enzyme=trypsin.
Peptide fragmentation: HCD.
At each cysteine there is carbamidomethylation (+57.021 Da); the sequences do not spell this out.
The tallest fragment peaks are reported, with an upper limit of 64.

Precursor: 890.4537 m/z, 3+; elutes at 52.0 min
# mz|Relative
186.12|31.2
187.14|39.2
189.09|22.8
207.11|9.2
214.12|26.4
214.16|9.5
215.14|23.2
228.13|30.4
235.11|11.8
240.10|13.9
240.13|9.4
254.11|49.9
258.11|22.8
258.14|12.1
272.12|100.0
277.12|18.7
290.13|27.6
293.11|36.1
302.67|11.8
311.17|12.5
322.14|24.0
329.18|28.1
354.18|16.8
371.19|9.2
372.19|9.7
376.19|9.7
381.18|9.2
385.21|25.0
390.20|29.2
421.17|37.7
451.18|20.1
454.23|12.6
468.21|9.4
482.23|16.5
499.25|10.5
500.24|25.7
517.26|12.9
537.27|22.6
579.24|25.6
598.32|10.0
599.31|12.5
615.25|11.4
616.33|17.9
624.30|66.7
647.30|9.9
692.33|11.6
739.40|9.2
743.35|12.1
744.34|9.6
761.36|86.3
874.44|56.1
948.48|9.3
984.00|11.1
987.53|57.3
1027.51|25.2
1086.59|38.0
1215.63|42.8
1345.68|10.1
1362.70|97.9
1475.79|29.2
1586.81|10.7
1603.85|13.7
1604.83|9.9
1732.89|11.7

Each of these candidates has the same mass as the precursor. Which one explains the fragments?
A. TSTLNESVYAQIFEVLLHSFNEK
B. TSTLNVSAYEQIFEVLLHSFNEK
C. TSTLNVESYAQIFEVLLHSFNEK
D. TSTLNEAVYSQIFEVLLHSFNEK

B = TSTLNVSAYEQIFEVLLHSFNEK.

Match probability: 0.99
Fragment assignments: 186.12: int. NV-CO | 187.14: int. TL-CO | 189.09: b(2) | 207.11: int. AY-CO | 214.12: int. NV | 215.14: int. TL | 228.13: int. LN | 235.11: int. AY | 240.10: int. EQ-H2O | 258.11: int. EQ | 258.14: y(2)-H2O | 272.12: b(3)-H2O | 277.12: int. FE | 290.13: b(3) | 293.11: int. YE | 311.17: int. TLN-H2O | 322.14: int. SAY | 329.18: int. TLN | 371.19: int. EQI | 372.19: y(3)-H2O | 376.19: int. FEV | 381.18: y(6)^2 | 385.21: b(4)-H2O | 390.20: y(3) | 421.17: int. YEQ | 451.18: int. SAYE | 499.25: b(5)-H2O | 500.24: b(5)-NH3 | 517.26: b(5) | 537.27: y(4) | 598.32: b(6)-H2O | 599.31: b(6)-NH3 | 616.33: b(6) | 624.30: y(5) | 743.35: y(6)-H2O | 744.34: y(6)-NH3 | 761.36: y(6) | 874.44: y(7) | 948.48: y(15)^2 | 984.00: y(16)^2 | 987.53: y(8) | 1027.51: y(17)^2 | 1086.59: y(9) | 1215.63: y(10) | 1345.68: y(11)-NH3 | 1362.70: y(11) | 1475.79: y(12) | 1586.81: y(13)-NH3 | 1603.85: y(13) | 1732.89: y(14)